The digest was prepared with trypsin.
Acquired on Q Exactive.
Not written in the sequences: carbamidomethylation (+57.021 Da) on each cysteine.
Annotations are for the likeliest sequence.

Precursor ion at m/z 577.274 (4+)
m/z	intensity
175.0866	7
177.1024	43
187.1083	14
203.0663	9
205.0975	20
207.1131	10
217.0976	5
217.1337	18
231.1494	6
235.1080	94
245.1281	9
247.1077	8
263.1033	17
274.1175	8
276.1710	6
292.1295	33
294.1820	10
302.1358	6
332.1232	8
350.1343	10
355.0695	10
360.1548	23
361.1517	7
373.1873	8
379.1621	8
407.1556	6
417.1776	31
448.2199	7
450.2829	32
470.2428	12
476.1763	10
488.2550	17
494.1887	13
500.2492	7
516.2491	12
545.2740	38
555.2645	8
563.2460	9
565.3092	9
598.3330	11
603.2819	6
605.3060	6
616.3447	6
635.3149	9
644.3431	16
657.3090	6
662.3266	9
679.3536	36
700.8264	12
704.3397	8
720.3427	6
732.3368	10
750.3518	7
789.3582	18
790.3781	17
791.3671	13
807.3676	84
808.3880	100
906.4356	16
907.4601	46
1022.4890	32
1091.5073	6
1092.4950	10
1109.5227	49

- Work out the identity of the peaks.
  294.1820,y2 +FK
450.2829,y3 +R
565.3092,y4 +D
679.3536,y5 +N
808.3880,y6 +E
907.4601,y7 +V
1022.4890,y8 +D
1109.5227,y9 +S
555.2645,y9²⁺
657.3090,y11²⁺ +GF
700.8264,y12²⁺ +S
263.1033,b2 +DF
488.2550,b4 +KP
635.3149,b5 +F
750.3518,b6 +D
807.3676,b7 +G
906.4356,b8 +V
276.1710,y2-H2O
217.1337,y3-NH3²⁺
662.3266,y5-NH3
790.3781,y6-H2O
791.3671,y6-NH3
1091.5073,y9-H2O
1092.4950,y9-NH3
373.1873,b3-H2O
470.2428,b4-H2O
732.3368,b6-H2O
789.3582,b7-H2O
235.1080,a2
177.1024,GF-CO internal
187.1083,VS internal
203.0663,SD internal
205.0975,GF internal
245.1281,PF internal
274.1175,SGF-H2O internal
292.1295,SGF internal
302.1358,SDV internal
332.1232,FSD-H2O internal
350.1343,FSD internal
360.1548,PFD internal
379.1621,SGFS internal
407.1556,GFSD internal
417.1776,PFDG internal
516.2491,PFDGV internal
603.2819,PFDGVS internal

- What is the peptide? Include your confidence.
  DFKPFDGVSGFSDVENDRFK 99%